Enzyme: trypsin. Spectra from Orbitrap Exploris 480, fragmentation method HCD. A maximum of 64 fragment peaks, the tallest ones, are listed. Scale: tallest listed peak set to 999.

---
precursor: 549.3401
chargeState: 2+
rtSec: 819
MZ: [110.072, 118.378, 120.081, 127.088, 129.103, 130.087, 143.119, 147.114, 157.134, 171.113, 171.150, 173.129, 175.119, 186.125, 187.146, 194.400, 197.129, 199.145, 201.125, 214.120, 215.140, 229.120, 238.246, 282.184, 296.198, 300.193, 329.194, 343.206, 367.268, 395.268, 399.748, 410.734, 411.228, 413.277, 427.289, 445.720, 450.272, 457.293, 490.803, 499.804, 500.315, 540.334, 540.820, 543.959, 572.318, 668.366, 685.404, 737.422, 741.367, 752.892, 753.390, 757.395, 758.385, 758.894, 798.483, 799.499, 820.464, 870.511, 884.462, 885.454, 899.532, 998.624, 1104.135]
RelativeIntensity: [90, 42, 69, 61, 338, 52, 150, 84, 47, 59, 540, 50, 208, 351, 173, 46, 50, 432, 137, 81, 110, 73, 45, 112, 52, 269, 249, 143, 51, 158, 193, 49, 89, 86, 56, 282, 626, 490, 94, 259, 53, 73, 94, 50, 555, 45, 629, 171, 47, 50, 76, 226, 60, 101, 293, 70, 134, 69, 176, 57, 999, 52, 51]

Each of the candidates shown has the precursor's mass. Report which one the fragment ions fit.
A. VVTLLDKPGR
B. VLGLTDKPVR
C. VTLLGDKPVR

Answer: A

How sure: 99%
Assignments:
171.150	a2
173.129	internal-VT-CO
175.119	y1
187.146	internal-TL-CO
197.129	internal-TL-H2O
199.145	b2
201.125	internal-VT
215.140	internal-TL
229.120	internal-LD
282.184	b3-H2O
300.193	b3
329.194	y3
343.206	y6(2+)
395.268	b4-H2O
399.748	y7(2+)
413.277	b4
450.272	y8(2+)
457.293	y4
490.803	y9-H2O(2+)
499.804	y9(2+)
540.334	parent-H2O(2+)
540.820	parent-NH3(2+)
572.318	y5
685.404	y6
798.483	y7
899.532	y8